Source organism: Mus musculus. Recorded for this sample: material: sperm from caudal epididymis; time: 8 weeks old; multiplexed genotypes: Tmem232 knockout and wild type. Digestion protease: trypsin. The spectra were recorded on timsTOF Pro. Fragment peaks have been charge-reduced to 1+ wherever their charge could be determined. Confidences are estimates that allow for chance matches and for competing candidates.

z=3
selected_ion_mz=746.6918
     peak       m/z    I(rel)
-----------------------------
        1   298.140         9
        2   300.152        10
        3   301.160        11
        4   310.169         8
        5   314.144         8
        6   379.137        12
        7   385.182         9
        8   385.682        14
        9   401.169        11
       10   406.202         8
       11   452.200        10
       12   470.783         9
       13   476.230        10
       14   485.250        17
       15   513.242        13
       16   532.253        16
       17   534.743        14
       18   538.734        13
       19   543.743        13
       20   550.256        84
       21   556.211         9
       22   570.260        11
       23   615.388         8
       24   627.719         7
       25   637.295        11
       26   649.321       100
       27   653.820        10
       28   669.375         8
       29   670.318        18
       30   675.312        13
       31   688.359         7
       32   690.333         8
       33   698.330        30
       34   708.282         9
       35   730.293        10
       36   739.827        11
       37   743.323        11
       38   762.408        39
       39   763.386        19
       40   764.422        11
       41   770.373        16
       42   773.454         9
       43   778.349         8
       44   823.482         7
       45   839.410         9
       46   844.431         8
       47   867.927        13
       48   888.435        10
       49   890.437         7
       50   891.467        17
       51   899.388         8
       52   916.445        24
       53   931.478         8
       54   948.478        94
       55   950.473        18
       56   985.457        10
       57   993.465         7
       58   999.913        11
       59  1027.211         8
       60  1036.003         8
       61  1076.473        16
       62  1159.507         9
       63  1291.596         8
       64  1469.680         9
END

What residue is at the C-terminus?
The residue is arginine (R).

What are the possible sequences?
{"HDFLGQAFC[+57.0215]TLGEIVGSSGSR": 0.99}

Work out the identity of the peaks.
[(406.202, "y4"), (550.256, "y6 +GS"), (649.321, "y7 +V"), (762.408, "y8 +I"), (891.467, "y9 +E"), (948.478, "y10 +G"), (1469.680, "y14"), (513.242, "b4"), (570.260, "b5 +G"), (698.330, "b6 +Q"), (385.182, "b7(2+) +A"), (916.445, "b8 +F"), (1076.473, "b9 +C[+57.0215]"), (538.734, "b9(2+)"), (301.160, "y3-18"), (532.253, "y6-18"), (899.388, "b8-17"), (1159.507, "b10-18"), (637.295, "b11-17(2+)"), (485.250, "a4"), (888.435, "a8"), (300.152, "LGE internal")]

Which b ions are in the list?
b4, b5, b6, b7, b8 and b9.

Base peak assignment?
That peak, m/z 649.321, is y7: the last 7 residues (VGSSGSR), charge 1+.

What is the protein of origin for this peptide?
Copine-5 (Cpne5, Q8JZW4), residues 109 to 129.